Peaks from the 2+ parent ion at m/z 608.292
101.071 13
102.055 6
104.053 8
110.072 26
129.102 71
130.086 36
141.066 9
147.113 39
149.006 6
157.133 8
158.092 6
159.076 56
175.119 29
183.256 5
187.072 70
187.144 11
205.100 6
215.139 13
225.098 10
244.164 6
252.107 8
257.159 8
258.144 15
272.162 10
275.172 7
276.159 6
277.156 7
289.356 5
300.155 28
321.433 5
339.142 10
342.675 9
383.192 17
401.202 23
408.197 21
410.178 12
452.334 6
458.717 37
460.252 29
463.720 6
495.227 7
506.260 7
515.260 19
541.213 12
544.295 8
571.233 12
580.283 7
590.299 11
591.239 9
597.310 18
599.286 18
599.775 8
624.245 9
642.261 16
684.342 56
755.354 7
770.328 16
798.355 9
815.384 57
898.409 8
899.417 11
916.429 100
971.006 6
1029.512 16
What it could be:
#1 DALTMSHNAQK (prob. 99%)
Calculated mass: 1214.5714 Da | Share of listed intensity explained: 79% | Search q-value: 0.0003 | Protein: Transmembrane protein 177 (Tmem177, Q8BPE4) | Organism: Mus musculus | Precursor neutral mass: 1214.569 Da | Residues whose order the peaks leave open: D1-A2, N8-A9
Assigned peaks: 101.071 [Q immonium], 104.053 [M immonium], 110.072 [H immonium], 129.102 [y1-H2O], 130.086 [y1-NH3], 147.113 [y1], 159.076 [a2], 187.072 [b2], 187.144 [LT-CO internal], 215.139 [LT internal], 225.098 [SH internal], 252.107 [HN internal], 257.159 [y2-H2O], 258.144 [y2-NH3], 272.162 [a3], 275.172 [y2], 300.155 [b3], 339.142 [SHN internal], 342.675 [y6++], 383.192 [b4-H2O], 401.202 [b4], 408.197 [y7++], 410.178 [SHNA internal], 458.717 [y8++], 460.252 [y4], 506.260 [y9-H2O++], 515.260 [y9++], 580.283 [y5-NH3], 597.310 [y5], 599.286 [p-H2O++], 599.775 [p-NH3++], 684.342 [y6], 798.355 [y7-NH3], 815.384 [y7], 898.409 [y8-H2O], 916.429 [y8], 1029.512 [y9]

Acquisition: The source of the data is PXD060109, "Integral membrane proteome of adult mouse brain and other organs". Sample from Mus musculus. Conditions of this sample: genotype: wild type; material: heart; extract: integral membrane fraction (carbonate-extracted); time: adult. Proteolysis was carried out with trypsin.